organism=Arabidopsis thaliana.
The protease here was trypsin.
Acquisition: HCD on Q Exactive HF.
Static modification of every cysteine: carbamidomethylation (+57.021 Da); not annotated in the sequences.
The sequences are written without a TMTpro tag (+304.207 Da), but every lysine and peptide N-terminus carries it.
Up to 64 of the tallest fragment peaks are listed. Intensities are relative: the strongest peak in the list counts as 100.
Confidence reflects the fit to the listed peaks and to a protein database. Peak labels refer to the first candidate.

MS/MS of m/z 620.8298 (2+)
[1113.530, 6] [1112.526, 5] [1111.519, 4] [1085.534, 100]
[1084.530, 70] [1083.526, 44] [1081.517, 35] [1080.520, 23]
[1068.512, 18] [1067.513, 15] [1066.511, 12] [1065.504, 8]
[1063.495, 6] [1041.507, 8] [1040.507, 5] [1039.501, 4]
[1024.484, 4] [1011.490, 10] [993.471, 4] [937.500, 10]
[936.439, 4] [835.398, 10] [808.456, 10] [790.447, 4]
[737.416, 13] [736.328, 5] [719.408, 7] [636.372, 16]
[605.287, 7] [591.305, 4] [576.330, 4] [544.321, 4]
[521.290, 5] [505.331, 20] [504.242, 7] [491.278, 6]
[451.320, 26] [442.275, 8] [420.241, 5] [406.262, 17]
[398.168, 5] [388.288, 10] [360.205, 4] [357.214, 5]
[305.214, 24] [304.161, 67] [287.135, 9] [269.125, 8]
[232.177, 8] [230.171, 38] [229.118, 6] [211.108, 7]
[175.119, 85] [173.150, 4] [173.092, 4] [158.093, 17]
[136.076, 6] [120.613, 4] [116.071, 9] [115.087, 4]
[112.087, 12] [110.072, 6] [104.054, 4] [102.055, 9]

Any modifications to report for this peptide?
None to report.

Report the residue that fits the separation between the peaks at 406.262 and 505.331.
Spacing 99.069 -> valine (V), residue mass 99.068.

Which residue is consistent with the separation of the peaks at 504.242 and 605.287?
Spacing 101.045 -> threonine (T), residue mass 101.048.

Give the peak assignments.
y1	175.119
y2	304.161
y4	504.242
y5	605.287
y6	736.328
y7	835.398
b1	406.262
b2	505.331
b3	636.372
b4	737.416
b5	808.456
b6	937.500
y1-NH3	158.093
y2-NH3	287.135
b4-H2O	719.408
b5-H2O	790.447
immonium E	102.055
immonium M	104.054
immonium R-NH3	112.087
tag ion	305.214

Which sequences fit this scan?
TVMTAEER (confidence 0.99)